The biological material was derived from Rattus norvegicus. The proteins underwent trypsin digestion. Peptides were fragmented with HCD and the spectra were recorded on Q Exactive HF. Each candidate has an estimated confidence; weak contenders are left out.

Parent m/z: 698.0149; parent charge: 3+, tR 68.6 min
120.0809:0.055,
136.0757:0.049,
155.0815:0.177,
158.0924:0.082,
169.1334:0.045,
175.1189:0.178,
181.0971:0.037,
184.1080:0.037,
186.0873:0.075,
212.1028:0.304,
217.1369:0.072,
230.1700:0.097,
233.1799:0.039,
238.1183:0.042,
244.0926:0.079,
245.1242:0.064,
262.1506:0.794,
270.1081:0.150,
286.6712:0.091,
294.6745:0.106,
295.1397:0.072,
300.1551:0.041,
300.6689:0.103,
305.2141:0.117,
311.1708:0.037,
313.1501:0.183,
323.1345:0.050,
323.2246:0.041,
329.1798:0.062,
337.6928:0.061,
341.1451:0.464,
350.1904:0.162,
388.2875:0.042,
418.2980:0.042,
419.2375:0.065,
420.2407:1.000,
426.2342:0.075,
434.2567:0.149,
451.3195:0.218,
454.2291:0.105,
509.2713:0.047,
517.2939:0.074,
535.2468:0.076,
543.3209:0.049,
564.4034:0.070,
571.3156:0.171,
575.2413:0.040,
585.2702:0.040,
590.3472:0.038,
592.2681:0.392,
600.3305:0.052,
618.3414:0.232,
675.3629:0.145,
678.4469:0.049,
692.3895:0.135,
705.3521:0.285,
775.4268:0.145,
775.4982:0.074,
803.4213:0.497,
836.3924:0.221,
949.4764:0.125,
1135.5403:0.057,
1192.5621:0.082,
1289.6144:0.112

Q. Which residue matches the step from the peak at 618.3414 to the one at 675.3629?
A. Gap: 57.0215 | Match: glycine (G) | Residue mass: 57.0215

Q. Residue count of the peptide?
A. 18 residues long.

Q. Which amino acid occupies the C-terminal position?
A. Arginine, i.e. R.

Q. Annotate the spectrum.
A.
175.1189  y1
262.1506  y2
535.2468  y5
592.2681  y6
705.3521  y7
836.3924  y8
949.4764  y9
1135.5403  y11
1192.5621  y12
1289.6144  y13
420.2407  b1
517.2939  b2
618.3414  b3
675.3629  b4
803.4213  b5
158.0924  y1-NH3
245.1242  y2-NH3
575.2413  y6-NH3
600.3305  b3-H2O
590.3472  a3
775.4268  a5
155.0815  internal-PG
186.0873  internal-GQ
212.1028  internal-PGG
244.0926  internal-GGE
300.1551  internal-GEL
329.1798  internal-LGGT
341.1451  internal-PGGE
454.2291  internal-PGGEL
585.2702  internal-PGGELM
305.2141  whole tag

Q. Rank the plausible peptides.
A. (+304.21)-DPTGQPGGELMLGGTDSR - secure

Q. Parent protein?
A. Cathepsin D (Ctsd, P24268), residues 231 to 248.

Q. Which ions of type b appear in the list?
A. b1, b2, b3, b4 and b5.